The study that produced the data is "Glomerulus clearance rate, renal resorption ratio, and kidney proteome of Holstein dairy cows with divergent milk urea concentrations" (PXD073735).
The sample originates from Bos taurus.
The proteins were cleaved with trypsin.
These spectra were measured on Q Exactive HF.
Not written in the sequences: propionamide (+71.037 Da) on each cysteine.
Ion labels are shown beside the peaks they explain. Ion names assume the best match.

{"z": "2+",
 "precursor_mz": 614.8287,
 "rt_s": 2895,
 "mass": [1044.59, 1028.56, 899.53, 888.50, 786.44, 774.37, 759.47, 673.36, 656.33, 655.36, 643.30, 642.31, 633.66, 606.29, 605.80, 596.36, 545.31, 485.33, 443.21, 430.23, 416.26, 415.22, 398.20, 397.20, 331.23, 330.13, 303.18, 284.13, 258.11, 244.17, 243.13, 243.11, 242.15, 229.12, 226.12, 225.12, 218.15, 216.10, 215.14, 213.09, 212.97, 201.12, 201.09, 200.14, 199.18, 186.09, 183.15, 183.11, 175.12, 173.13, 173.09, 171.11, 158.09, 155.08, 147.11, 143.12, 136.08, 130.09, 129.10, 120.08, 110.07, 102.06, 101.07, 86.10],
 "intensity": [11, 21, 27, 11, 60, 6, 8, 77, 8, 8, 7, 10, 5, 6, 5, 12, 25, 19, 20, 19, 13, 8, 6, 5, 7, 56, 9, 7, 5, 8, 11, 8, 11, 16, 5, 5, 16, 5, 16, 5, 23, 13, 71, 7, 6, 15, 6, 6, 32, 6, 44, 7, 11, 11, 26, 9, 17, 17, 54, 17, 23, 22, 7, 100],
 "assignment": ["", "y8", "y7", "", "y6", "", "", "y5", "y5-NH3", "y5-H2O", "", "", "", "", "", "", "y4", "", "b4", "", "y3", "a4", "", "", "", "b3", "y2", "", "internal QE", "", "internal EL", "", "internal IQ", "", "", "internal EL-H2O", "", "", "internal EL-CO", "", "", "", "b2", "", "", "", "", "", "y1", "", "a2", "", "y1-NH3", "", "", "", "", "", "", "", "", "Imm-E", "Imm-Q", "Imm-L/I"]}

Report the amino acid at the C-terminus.
Arginine (R).

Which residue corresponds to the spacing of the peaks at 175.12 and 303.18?
Here the gap is 128.06, a match for glutamine (Q) with its residue mass of 128.06.

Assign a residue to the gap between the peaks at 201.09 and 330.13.
A residue mass of 129.04, that of glutamate (E), matches the observed gap of 129.04.

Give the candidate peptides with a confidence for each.
1. AEELIQEIQR | 99%

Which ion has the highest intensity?
At m/z 86.10: Imm-L/I, corresponding to the immonium ion of leucine or isoleucine.

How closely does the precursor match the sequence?
The deviation from the calculated m/z of 614.8302 is -2.5 ppm.

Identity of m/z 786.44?
The ion at m/z 786.44 is y6, corresponding to the last 6 residues (IQEIQR), charge 1+.

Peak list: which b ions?
b2, b3 and b4.